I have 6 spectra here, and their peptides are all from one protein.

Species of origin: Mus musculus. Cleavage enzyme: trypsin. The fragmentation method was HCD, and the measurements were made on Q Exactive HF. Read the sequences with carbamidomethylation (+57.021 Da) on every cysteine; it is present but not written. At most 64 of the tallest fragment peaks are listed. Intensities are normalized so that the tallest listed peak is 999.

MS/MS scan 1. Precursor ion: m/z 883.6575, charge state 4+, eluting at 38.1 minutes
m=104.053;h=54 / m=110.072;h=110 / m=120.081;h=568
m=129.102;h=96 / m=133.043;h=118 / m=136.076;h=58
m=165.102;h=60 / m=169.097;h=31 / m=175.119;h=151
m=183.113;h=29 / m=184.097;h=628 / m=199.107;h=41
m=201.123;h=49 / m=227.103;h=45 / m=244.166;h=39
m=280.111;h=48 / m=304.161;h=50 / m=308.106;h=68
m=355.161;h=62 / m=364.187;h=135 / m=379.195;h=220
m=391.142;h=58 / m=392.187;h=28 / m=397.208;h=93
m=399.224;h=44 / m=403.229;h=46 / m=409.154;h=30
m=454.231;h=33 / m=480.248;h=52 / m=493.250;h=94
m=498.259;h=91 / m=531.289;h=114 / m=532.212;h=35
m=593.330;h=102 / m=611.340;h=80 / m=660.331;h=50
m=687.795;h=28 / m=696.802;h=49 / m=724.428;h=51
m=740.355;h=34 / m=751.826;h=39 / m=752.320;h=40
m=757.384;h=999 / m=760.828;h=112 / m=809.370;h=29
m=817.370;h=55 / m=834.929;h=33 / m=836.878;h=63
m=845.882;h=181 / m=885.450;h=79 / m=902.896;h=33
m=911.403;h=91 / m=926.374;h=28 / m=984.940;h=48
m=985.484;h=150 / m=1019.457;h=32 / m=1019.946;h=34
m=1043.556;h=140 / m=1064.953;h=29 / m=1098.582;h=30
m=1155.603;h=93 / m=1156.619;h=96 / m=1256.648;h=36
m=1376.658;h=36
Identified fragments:
  104.053 imm M
  110.072 imm H
  120.081 imm F
  133.043 imm C(cam)
  175.119 y(1)
  199.107 PE-CO internal
  227.103 PE internal
  280.111 FC-CO internal
  304.161 y(2)
  308.106 FC internal
  355.161 PEQ internal
  379.195 y(6)^2+
  391.142 CFT-H2O internal
  399.224 GLK[Succinyl] internal
  403.229 y(3)
  409.154 CFT internal
  454.231 PEQV internal
  493.250 y(7)^2+
  531.289 y(4)
  660.331 y(5)
  687.795 b(12)-H2O^2+
  696.802 b(12)^2+
  740.355 y(6)-NH3
  751.826 b(13)-H2O^2+
  752.320 b(13)-NH3^2+
  757.384 y(6)
  760.828 b(13)^2+
  817.370 b(14)^2+
  836.878 b(15)-H2O^2+
  845.882 b(15)^2+
  902.896 b(16)-NH3^2+
  911.403 b(16)^2+
  926.374 b(8)
  984.940 b(17)^2+
  1064.953 b(18)^2+
  1098.582 y(8)
  1155.603 y(9)
  1256.648 y(10)
Putative peptide: EGSSHNWQHITDQIGMFCFTGLK[Succinyl]PEQVER
Conf.: almost certain

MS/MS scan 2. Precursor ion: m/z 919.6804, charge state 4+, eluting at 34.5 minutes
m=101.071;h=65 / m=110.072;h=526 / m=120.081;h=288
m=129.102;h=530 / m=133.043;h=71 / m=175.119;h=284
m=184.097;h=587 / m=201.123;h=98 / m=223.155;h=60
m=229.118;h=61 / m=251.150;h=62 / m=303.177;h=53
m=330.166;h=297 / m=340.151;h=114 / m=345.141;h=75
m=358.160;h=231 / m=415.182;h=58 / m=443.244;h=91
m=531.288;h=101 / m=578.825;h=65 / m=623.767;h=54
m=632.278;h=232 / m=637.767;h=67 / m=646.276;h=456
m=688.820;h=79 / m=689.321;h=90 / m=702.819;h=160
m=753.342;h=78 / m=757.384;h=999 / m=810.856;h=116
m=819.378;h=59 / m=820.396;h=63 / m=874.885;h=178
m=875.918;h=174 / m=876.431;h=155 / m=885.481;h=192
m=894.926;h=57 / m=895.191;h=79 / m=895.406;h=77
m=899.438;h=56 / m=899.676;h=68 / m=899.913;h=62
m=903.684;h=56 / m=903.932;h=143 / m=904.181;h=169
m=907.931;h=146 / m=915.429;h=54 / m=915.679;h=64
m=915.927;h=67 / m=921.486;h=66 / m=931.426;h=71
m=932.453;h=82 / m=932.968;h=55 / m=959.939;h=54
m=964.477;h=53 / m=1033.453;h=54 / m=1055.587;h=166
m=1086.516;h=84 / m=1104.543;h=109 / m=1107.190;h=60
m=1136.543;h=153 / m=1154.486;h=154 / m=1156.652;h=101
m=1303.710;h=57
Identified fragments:
  101.071 imm Q
  110.072 imm H
  120.081 imm F
  133.043 imm C(cam)
  175.119 y(1)
  201.123 a(1)
  223.155 HI-CO internal
  229.118 VE internal
  251.150 HI internal
  330.166 a(2)
  340.151 b(2)-H2O
  345.141 TDQ internal
  358.160 b(2)
  415.182 b(3)
  443.244 y(7)^2+
  531.288 y(4)
  578.825 y(10)^2+
  637.767 b(10)-NH3^2+
  646.276 b(10)^2+
  702.819 b(11)^2+
  753.342 b(12)^2+
  757.384 y(6)
  810.856 b(13)^2+
  874.885 b(14)^2+
  885.481 y(7)
  903.684 parent-CH4SO^4+
  903.932 parent-CH4SO^4+ 13C
  904.181 parent-CH4SO^4+ 13C2
  907.931 y(15)^2+
  915.429 parent-NH3^4+
  915.679 parent-NH3^4+ 13C
  915.927 parent-NH3^4+ 13C2
  931.426 b(15)^2+
  959.939 b(16)^2+
  964.477 y(16)^2+
  1033.453 b(17)^2+
  1055.587 y(9)
  1104.543 y(19)-CH4SO^2+
  1136.543 y(19)^2+
  1154.486 b(9)
  1303.710 y(11)
Putative peptide: K[Succinyl]EGSSHNWQHITDQIGM[Oxidation]FCFTGLKPEQVER
Conf.: almost certain

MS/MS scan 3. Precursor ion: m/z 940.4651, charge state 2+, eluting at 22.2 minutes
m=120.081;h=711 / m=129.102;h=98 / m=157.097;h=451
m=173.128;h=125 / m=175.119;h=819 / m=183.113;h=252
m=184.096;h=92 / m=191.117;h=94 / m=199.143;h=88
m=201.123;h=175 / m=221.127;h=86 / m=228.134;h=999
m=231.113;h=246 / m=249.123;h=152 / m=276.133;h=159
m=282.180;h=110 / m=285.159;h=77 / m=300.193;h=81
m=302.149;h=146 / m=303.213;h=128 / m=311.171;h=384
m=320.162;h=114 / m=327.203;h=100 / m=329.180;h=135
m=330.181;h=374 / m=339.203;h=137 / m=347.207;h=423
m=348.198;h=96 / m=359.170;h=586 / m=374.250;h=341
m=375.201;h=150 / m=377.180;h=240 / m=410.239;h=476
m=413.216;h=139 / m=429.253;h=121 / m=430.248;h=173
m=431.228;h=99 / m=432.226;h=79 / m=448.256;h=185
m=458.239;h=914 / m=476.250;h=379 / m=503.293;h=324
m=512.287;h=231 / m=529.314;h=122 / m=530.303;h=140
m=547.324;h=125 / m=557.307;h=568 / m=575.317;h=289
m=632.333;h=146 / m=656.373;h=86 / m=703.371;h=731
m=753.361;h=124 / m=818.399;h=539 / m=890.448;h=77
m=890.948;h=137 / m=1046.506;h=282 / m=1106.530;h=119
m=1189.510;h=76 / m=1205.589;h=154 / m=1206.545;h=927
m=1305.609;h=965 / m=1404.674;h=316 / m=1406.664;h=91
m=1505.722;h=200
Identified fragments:
  120.081 imm F
  129.102 a(2)
  157.097 b(2)
  173.128 TV-CO internal
  175.119 y(1)
  183.113 TV-H2O internal
  199.143 VV internal
  201.123 TV internal
  221.127 FT-CO internal
  228.134 b(3)
  231.113 FT-H2O internal
  249.123 FT internal
  276.133 GAF internal
  282.180 TVV-H2O internal
  300.193 TVV internal
  302.149 AFT-H2O internal
  303.213 y(2)
  311.171 EAK-H2O internal
  320.162 AFT internal
  329.180 EAK internal
  347.207 a(4)
  374.250 y(3)
  375.201 b(4)
  377.180 GAFT internal
  448.256 a(5)
  458.239 b(5)-H2O
  476.250 b(5)
  503.293 y(4)
  547.324 a(6)
  557.307 b(6)-H2O
  575.317 b(6)
  632.333 y(5)
  656.373 b(7)-H2O
  703.371 y(6)
  753.361 y(12)^2+
  818.399 y(7)
  1046.506 y(8)
  1189.510 y(9)-NH3
  1206.545 y(9)
  1305.609 y(10)
  1404.674 y(11)
  1505.722 y(12)
Putative peptide: VGAFTVVCK[Succinyl]DAEEAKR
Conf.: almost certain

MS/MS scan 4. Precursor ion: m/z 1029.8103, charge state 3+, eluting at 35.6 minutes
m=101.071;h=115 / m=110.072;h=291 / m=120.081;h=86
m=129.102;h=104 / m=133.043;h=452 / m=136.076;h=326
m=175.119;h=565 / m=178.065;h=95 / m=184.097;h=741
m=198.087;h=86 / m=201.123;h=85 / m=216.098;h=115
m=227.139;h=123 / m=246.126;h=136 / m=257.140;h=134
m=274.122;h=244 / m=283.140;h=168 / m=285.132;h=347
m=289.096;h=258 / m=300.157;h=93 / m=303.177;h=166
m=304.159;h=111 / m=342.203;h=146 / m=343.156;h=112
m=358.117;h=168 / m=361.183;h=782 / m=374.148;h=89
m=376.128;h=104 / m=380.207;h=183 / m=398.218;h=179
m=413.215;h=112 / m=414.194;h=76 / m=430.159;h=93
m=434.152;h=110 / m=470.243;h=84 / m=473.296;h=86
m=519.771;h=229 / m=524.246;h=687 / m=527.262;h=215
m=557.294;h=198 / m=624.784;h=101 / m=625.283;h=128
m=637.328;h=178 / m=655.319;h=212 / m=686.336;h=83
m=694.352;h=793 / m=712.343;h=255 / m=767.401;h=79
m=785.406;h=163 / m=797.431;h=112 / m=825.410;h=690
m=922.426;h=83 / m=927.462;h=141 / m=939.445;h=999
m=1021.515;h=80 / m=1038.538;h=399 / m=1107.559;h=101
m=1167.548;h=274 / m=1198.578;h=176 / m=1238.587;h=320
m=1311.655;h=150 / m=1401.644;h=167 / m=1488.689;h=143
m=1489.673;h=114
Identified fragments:
  101.071 imm Q
  110.072 imm H
  120.081 imm F
  133.043 imm C(cam)
  136.076 imm Y
  175.119 y(1)
  198.087 QS-H2O internal
  216.098 QS internal
  246.126 CL-CO internal
  257.140 a(2)
  274.122 CL internal
  285.132 b(2)
  289.096 CQ internal
  300.157 AK[Succinyl] internal
  304.159 y(2)
  358.117 CQS-H2O internal
  361.183 y(3)
  374.148 NVC internal
  376.128 CQS internal
  380.207 b(3)-H2O
  398.218 b(3)
  413.215 b(7)^2+
  434.152 CLC internal
  470.243 b(8)^2+
  519.771 b(9)^2+
  524.246 y(4)
  527.262 b(4)
  637.328 y(5)
  655.319 b(5)
  694.352 y(6)
  712.343 b(6)
  939.445 y(8)
  1021.515 b(9)-NH3
  1038.538 b(9)
  1167.548 y(9)
  1198.578 b(10)
  1238.587 y(10)
  1311.655 b(11)
  1401.644 y(11)
  1488.689 y(12)
Putative peptide: HFIEQGINVCLCQSYAK[Succinyl]NMGLYGER
Conf.: almost certain

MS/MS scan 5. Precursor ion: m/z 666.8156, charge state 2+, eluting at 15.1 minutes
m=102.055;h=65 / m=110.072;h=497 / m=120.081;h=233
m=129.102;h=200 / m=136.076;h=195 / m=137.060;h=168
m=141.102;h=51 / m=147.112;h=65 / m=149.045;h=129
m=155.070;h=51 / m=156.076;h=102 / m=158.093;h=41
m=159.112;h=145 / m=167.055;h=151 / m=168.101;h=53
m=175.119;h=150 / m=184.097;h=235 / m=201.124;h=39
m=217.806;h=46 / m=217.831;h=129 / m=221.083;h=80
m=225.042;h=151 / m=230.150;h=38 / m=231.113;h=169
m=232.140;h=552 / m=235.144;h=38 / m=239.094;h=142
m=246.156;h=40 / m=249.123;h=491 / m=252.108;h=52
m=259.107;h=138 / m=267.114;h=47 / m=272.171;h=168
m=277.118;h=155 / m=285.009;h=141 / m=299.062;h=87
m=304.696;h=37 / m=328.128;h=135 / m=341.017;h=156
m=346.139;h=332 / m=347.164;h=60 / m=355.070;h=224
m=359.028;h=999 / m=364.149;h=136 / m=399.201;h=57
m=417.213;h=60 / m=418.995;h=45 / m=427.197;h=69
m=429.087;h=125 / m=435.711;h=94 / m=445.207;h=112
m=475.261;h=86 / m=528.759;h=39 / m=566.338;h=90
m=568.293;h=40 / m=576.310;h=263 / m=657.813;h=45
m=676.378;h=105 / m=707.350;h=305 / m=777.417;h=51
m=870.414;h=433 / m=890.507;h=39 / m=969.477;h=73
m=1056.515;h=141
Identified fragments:
  102.055 a(1)
  120.081 imm F
  136.076 imm Y
  158.093 y(1)-NH3
  175.119 y(1)
  230.150 TK internal
  232.140 y(2)
  249.123 a(2)
  259.107 b(2)-H2O
  277.118 b(2)
  346.139 b(3)-H2O
  347.164 y(3)
  364.149 b(3)
  427.197 y(7)-NH3^2+
  435.711 y(7)^2+
  445.207 b(4)-H2O
  475.261 y(4)
  528.759 y(9)^2+
  576.310 y(5)
  657.813 parent-H2O^2+
  707.350 y(6)
  870.414 y(7)
  969.477 y(8)
  1056.515 y(9)
Putative peptide: EFSVYMTKDGR
Conf.: almost certain

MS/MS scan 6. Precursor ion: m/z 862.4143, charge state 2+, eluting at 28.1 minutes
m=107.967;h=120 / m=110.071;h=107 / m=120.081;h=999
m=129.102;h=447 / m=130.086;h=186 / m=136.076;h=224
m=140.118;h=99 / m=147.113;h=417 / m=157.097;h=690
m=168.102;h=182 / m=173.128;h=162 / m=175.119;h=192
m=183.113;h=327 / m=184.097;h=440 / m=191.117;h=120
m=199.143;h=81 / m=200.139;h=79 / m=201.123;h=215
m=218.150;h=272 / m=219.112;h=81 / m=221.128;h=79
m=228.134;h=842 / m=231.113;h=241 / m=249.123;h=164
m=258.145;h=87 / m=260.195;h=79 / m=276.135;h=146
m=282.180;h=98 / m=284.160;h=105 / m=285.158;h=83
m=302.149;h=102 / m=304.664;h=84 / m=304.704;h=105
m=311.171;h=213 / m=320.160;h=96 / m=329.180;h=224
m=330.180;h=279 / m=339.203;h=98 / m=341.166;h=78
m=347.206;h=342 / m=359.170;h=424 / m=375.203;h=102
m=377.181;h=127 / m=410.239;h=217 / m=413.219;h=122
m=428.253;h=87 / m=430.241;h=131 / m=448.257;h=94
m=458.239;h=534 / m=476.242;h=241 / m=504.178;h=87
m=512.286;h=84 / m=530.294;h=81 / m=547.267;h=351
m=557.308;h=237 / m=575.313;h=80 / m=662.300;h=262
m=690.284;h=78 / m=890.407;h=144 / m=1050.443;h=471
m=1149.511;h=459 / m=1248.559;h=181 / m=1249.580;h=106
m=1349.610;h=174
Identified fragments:
  120.081 imm F
  129.102 a(2)
  130.086 y(1)-NH3
  147.113 y(1)
  157.097 b(2)
  191.117 AF-CO internal
  199.143 VV internal
  200.139 a(3)
  201.123 y(2)-NH3
  218.150 y(2)
  219.112 AF internal
  221.128 FT-CO internal
  228.134 b(3)
  231.113 FT-H2O internal
  249.123 FT internal
  276.135 GAF internal
  302.149 AFT-H2O internal
  320.160 AFT internal
  329.180 y(3)-H2O
  347.206 a(4)
  375.203 b(4)
  377.181 GAFT internal
  448.257 a(5)
  458.239 b(5)-H2O
  476.242 b(5)
  504.178 CK[Succinyl]D internal
  547.267 y(5)
  557.308 b(6)-H2O
  575.313 b(6)
  662.300 y(6)
  890.407 y(7)
  1050.443 y(8)
  1149.511 y(9)
  1248.559 y(10)
  1349.610 y(11)
Putative peptide: VGAFTVVCK[Succinyl]DAEEAK
Conf.: almost certain

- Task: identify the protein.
  Aspartate aminotransferase, mitochondrial (Got2, P05202).

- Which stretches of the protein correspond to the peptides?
  HFIEQGINVCLCQSYAKNMGLYGER (263-287), VGAFTVVCKDAEEAK (288-302), VGAFTVVCKDAEEAKR (288-303), KEGSSHNWQHITDQIGMFCFTGLKPEQVER (364-393), EGSSHNWQHITDQIGMFCFTGLKPEQVER (365-393), EFSVYMTKDGR (397-407).

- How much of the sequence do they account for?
  19% (82 of 430 residues).